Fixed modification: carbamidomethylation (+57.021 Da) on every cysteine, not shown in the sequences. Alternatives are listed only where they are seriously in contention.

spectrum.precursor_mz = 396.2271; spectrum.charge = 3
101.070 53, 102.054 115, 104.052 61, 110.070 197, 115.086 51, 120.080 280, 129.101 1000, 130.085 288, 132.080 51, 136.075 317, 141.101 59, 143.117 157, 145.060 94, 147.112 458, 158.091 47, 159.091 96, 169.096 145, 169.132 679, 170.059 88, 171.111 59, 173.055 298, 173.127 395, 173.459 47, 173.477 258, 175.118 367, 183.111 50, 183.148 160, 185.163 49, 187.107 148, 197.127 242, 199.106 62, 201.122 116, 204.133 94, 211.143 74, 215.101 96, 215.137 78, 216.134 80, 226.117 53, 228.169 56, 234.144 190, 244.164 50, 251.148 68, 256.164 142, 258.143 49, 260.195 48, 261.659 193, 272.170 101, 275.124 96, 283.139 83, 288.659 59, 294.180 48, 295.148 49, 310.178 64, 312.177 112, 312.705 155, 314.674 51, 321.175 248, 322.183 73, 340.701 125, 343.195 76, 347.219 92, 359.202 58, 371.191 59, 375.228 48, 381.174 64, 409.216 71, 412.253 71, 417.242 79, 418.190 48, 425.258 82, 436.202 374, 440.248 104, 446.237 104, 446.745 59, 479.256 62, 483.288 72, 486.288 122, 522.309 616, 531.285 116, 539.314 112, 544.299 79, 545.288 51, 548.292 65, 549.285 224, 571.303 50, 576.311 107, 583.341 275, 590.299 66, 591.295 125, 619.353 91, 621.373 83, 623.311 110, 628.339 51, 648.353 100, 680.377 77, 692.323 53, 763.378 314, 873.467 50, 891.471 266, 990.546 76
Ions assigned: 147.112 y(1), 234.144 y(2), 321.175 y(3), 436.202 y(4), 549.285 y(5), 648.353 y(6), 763.378 y(7), 891.471 y(8), 446.237 y(8)^2, 990.546 y(9), 544.299 y(10)^2, 197.127 b(2), 539.314 b(5), 129.101 y(1)-18, 130.085 y(1)-17, 216.134 y(2)-18, 418.190 y(4)-18, 873.467 y(8)-18, 204.133 b(4)-17^2, 169.132 a(2), 343.195 VKD internal, 440.248 PVKD internal
Best hit: VPVKDVIDSSK, probability 99%
PTMs: none | Chemical formula: C52H91N13O18 | Monoisotopic mass: 1185.6605 Da | Backbone bonds with an ion: 10 of 10 | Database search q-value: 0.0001 | Taxon: Labeo rohita | Neutral mass: 1185.659 Da | Order taken from the database: none

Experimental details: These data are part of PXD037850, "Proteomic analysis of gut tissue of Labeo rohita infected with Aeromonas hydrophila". The specimen is from Labeo rohita. SDS lysis, FASP trypsin digestion, C18 tip cleanup; 1 ug peptides on Easy-nLC 1200 with Orbitrap Fusion, 120 min gradient, DDA, label-free quantification. Proteolytic enzyme: trypsin. Precursors were fragmented using HCD; instrument: Orbitrap Fusion.